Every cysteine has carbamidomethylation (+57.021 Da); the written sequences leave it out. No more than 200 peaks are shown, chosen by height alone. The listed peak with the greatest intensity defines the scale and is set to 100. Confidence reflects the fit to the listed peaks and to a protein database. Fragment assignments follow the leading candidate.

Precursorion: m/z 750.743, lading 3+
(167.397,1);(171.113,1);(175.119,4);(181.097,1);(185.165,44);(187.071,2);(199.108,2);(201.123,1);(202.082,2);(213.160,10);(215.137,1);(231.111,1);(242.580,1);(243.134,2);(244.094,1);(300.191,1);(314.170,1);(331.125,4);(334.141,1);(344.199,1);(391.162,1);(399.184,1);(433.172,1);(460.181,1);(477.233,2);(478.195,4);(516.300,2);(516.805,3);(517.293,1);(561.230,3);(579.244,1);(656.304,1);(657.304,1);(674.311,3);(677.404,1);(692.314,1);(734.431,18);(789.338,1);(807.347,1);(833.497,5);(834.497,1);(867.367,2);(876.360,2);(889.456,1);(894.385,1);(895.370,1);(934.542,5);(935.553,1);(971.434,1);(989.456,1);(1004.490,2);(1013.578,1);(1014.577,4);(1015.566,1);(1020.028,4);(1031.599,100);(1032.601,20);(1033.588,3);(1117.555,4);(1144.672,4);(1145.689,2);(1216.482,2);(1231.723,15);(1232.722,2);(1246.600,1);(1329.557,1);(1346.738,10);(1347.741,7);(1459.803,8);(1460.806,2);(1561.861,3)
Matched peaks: 171.113 is int(PT-CO), 175.119 is y1, 181.097 is int(PT-H2O), 185.165 is a2, 187.071 is int(GE), 199.108 is int(PT), 201.123 is int(IS), 202.082 is int(SGG), 213.160 is b2, 215.137 is int(TL), 244.094 is int(GGE), 300.191 is b3, 331.125 is int(SGGE), 334.141 is int(GEF), 391.162 is int(GGEF), 477.233 is int(FTLD), 516.300 is y9 2+, 677.404 is y5, 734.431 is y6, 833.497 is y7, 834.497 is y7 isotope, 934.542 is y8, 935.553 is y8 isotope, 1013.578 is y9-H2O, 1014.577 is y9-NH3, 1031.599 is y9, 1032.601 is y9 isotope, 1144.672 is y10, 1231.723 is y11, 1232.722 is y11 isotope, 1346.738 is y12, 1347.741 is y12 isotope, 1459.803 is y13, 1460.806 is y13 isotope
Hits:
- VISGGEFTLDSIPTVGFNLKR (prob. 99%)
PTMs: none
Calculated monoisotopic mass: 2249.2056 Da
Backbone bonds with an ion: 12 of 20
Source protein: ADP-ribosylation factor family protein (SMACR_04918, A0A8S8ZPC8)
Location: 39-59
Species: Sordaria macrospora
Measured neutral mass: 2249.207 Da
Probably mixed in: NPEHPEYYEGLIEALEIDEKDEAGLK, 4+, precursor 751.11. Ions: 517.293 is y5, 867.367 is b7, 889.456 is y8, 1004.490 is y9, 1216.482 is b10

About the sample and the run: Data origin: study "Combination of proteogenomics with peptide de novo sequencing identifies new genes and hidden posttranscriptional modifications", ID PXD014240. The sample analysed here came from Sordaria macrospora. Experimental condition: strain: R19027 (wild type); genotype: wild type; genome: PRJNA391581; material: mycelium; time: 7 days; medium: BMM liquid medium; method: trypsin digestion, pH 8. Protease for the digest: trypsin.